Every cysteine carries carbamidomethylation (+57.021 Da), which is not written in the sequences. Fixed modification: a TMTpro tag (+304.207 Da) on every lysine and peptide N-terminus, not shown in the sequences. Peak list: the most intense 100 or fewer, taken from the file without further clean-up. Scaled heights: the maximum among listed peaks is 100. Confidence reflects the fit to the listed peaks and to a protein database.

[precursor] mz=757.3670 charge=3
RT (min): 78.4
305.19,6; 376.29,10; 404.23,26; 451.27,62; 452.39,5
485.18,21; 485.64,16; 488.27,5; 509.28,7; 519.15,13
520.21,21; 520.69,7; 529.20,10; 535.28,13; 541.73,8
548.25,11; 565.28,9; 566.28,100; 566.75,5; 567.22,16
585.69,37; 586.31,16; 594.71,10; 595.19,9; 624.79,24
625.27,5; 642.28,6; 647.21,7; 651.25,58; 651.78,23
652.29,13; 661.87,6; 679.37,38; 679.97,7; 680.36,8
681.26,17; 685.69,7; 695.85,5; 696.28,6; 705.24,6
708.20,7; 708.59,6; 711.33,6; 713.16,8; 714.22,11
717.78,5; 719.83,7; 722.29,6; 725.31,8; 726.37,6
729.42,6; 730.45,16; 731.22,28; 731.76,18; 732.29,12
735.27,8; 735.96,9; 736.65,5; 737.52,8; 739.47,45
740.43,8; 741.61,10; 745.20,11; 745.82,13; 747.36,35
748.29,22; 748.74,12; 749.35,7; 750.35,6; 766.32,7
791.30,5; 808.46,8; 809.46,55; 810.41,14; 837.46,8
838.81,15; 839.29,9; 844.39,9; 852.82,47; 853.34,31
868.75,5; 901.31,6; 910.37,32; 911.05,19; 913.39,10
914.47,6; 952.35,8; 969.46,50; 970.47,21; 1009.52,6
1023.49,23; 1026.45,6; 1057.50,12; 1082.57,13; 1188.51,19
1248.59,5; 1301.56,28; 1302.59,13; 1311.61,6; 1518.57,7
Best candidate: GM(+15.99)GLSM(+15.99)GSMICGWDK, 95%
Molecular formula: C83[13C]14H158N20[15N]4O29S4
Calculated monoisotopic mass: 2269.0860 Da
Protein match: Proteasome subunit beta type-8 (PSMB8, P28062)
Location: 164-178
Stretches of unproven order: G1-M2, G3-S5, G7-S8, W13-D14
Ions assigned:
y1 451.27
y4 809.46
y5 969.46
y5++ 485.18
y6 1082.57
y6++ 541.73
b2 509.28
b5 766.32
b6 913.39
b8 1057.50
b8++ 529.20
b9 1188.51
b9++ 594.71
b10 1301.56
b10++ 651.78
b11++ 731.22
b12 1518.57
b14++ 910.37
b8-H2O++ 520.21
b9-H2O++ 585.69
b11-H2O++ 722.29
b3-H2O or y2-H2O 548.25
b3 or y2 566.28
b4 or y9++ 679.37
b13++ or y12++ 852.82
y5-NH3 or b7-H2O 952.35
y1 isotope 452.39
y4 isotope 810.41
b6 isotope 914.47
b10 isotope 1302.59

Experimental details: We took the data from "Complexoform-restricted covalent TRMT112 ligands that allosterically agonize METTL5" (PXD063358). The biological source of the sample is Homo sapiens. Sample conditions: strain: Ramos; material: cells; extract: streptavidin enrichment of probe-labelled proteins (protein-directed ABPP); method: TMT multiplex, MS3, Orbitrap; multiplexed conditions: DMSO or competitors FWG-1A, FWG-1B, FWG-2A, FWG-2B (50 µM, 3 h) followed by alkyne probes FWG-3A, FWG-3B, FWG-4A, FWG-4B (10 µM, 1 h); fraction: 08. The peptides come from proteins digested with trypsin. Fragmentation technique: CID. Fragment m/z values are accurate only to about 0.5.